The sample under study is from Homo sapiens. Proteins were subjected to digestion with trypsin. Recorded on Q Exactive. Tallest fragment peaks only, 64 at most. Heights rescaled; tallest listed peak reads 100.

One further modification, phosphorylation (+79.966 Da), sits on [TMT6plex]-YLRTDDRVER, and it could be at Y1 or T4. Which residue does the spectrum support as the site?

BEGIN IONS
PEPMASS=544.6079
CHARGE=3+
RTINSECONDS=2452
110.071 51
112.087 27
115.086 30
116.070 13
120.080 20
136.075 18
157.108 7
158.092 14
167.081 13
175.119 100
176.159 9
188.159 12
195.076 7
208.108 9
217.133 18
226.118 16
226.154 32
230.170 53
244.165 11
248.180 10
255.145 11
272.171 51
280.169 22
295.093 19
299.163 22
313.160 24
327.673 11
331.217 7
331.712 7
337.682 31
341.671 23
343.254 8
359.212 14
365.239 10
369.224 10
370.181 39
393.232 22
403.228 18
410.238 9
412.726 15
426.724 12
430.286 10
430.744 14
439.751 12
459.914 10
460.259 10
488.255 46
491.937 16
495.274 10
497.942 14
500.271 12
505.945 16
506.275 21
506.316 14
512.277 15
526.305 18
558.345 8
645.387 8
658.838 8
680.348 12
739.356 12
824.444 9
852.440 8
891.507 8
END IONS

The peptide is [TMT6plex]-YLRT[Phospho]DDRVER; the site is T4. The evidence from b3++ at 331.712, b1 at 393.232 and b2 at 506.316 fits T4 and not Y1.

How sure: 99%
Fragment matches: 175.119: y1, 403.228: y3, 280.169: y4++, 337.682: y5++, 393.232: b1, 506.316: b2, 331.712: b3++, 157.108: y1-H2O, 158.092: y1-NH3, 645.387: b3-NH3, 430.744: b5-H3PO4++, 488.255: b6-H3PO4++, 365.239: a1, 112.087: immonium R-NH3, 136.075: immonium Y, 230.170: whole tag